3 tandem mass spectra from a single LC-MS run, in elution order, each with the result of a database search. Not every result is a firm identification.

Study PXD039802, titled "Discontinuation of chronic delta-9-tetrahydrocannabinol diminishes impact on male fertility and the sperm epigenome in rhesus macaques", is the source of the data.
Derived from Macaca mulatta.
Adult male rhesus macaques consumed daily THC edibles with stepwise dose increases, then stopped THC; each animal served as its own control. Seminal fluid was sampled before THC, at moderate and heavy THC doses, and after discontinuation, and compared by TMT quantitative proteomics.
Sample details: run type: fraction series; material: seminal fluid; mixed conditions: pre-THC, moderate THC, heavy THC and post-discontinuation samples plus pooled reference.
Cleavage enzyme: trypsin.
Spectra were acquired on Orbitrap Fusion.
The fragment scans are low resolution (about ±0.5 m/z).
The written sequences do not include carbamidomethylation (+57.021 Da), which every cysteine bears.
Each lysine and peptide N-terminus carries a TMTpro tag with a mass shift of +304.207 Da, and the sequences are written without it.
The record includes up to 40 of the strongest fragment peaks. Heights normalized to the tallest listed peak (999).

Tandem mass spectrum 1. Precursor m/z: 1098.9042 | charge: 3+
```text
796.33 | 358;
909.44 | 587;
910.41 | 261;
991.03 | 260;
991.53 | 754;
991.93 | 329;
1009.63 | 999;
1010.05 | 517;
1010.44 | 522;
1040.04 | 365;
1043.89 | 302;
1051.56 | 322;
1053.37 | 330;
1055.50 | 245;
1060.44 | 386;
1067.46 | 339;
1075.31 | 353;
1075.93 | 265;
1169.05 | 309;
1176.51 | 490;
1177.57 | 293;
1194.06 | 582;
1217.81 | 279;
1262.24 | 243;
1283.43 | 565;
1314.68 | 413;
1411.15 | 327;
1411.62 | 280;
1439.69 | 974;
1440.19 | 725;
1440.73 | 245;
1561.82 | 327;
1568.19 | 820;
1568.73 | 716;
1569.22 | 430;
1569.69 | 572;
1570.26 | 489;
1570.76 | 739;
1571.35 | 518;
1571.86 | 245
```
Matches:
  IGPPSSPSATDKEENPAVLAENCFR (prob. 75%)
Marked peaks: 796.33 (y6) | 909.44 (y7) | 1176.51 (y10) | 991.03 (y14(2+)) | 1411.15 (y23(2+)) | 1439.69 (y24(2+)) | 1314.68 (b11) | 1060.44 (b15(2+)) | 1194.06 (b18(2+)) | 1217.81 (y19-18(2+)) | 910.41 (y7+i) | 1177.57 (y10+i)

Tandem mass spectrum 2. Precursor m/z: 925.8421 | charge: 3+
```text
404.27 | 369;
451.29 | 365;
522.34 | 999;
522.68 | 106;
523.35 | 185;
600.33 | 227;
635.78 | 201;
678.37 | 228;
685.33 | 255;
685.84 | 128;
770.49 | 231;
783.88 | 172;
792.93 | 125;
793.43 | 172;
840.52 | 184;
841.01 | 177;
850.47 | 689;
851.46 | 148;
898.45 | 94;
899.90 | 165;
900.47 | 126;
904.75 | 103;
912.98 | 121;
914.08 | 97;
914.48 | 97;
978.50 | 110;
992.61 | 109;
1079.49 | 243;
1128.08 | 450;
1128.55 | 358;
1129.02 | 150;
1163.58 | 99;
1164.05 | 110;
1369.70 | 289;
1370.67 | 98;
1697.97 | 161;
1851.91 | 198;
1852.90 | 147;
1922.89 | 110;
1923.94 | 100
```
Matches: unknown

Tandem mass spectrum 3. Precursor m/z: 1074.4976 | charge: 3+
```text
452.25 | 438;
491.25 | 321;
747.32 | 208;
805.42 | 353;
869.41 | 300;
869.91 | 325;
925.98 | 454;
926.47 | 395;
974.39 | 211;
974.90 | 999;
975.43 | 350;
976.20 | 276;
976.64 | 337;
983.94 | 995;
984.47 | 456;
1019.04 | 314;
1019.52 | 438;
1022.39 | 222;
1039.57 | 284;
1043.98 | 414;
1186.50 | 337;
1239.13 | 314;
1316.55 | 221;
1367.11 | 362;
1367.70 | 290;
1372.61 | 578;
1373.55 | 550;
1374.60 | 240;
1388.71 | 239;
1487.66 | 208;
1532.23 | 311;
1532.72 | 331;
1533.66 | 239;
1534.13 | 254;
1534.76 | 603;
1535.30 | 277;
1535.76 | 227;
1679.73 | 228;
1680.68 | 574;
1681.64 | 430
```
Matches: unidentified